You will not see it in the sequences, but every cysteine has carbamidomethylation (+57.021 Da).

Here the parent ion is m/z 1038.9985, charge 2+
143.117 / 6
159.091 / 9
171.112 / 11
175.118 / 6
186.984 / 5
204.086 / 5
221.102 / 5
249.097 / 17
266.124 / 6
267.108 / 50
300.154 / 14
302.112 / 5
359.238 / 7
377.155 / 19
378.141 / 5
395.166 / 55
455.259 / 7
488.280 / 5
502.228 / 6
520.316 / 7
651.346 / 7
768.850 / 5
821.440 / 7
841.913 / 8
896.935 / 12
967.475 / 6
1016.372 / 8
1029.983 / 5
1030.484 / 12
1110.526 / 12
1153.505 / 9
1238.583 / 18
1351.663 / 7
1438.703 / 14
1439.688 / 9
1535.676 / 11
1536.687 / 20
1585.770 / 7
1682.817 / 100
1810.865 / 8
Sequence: EHQPFSLQCEAVYEALR
Match confidence: very strong, 99%
PTMs: only the fixed ones
Monoisotopic mass: 2075.9735 Da
Error: +4.3 ppm
Intensity explained: 79%
Bond coverage: 12 of 16
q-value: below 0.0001
Order not fixed by the main ion series: E1-H2, C9-E10, A11-V12, A15-L16
Assignments: y14 1682.817, b3 395.166, b2 267.108, b3-H2O 377.155, y10 1238.583, b2-H2O 249.097, y12 1438.703, int EAV 300.154, parent-NH3^2+ 1030.484, y15-H2O^2+ 896.935, y9 1110.526, int AV 171.112, y15 1810.865, y14^2+ 841.913, y11 1351.663, y5 651.346, y3 359.238, y13 1585.770, y7 821.440, int AV-CO 143.117, int HQ 266.124, y1 175.118, b8 967.475, parent-H2O^2+ 1029.983, y4 488.280, b3-NH3 378.141

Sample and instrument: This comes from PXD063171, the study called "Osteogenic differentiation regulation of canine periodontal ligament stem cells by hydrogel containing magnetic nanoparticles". The biological source of the sample is Canis lupus lupus. The sample: material: periodontal ligament stem cells. Proteins were proteolysed with trypsin. The peptides were measured on Q Exactive.